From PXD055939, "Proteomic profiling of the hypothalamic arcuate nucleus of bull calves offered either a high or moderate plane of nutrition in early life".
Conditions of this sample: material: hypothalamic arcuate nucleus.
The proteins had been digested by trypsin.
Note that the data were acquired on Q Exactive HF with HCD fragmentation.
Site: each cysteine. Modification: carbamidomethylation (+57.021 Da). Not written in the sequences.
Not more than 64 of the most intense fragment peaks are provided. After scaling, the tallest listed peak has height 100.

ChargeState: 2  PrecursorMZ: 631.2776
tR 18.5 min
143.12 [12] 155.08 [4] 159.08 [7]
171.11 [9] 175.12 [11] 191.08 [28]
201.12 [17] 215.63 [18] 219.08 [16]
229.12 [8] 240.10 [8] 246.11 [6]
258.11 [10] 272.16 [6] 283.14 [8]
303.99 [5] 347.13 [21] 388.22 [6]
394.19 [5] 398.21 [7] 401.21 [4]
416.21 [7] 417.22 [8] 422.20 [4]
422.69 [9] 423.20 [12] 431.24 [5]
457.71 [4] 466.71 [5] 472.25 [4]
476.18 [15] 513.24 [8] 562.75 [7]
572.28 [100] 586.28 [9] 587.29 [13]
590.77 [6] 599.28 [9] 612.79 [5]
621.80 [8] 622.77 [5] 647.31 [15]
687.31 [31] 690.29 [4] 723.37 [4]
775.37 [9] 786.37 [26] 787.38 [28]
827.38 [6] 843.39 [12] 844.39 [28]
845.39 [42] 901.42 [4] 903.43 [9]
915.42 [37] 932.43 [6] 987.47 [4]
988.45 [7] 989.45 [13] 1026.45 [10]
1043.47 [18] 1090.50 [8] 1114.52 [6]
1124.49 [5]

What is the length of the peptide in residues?
11 residues.

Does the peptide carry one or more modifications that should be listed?
Yes, the peptide is modified: oxidation on M1.

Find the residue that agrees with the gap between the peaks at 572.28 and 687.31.
The gap equals 115.03 and corresponds to aspartate (D), which has a residue mass of 115.03.

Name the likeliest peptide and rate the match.
1. M(+15.99)AQEVDPQGDR - 0.99

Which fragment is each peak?
y5 (572.28), y8 (915.42), y6 (687.31), a2 (191.08), y7 (786.37), b3 (347.13), y9 (1043.47), EV-CO internal (201.12), b2 (219.08), b4 (476.18), y1 (175.12), QE internal (258.11), y9-NH3 (1026.45), p-CH4SO^2+ (599.28), QE-H2O internal (240.10), b3-CH4SO (283.14), y9-H2O^2+ (513.24), EV internal (229.12), b2-CH4SO (155.08)

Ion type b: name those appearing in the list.
b2, b3 and b4.

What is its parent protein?
Interferon-induced GTP-binding protein Mx1 (MX1, P79135), residues 220 to 230.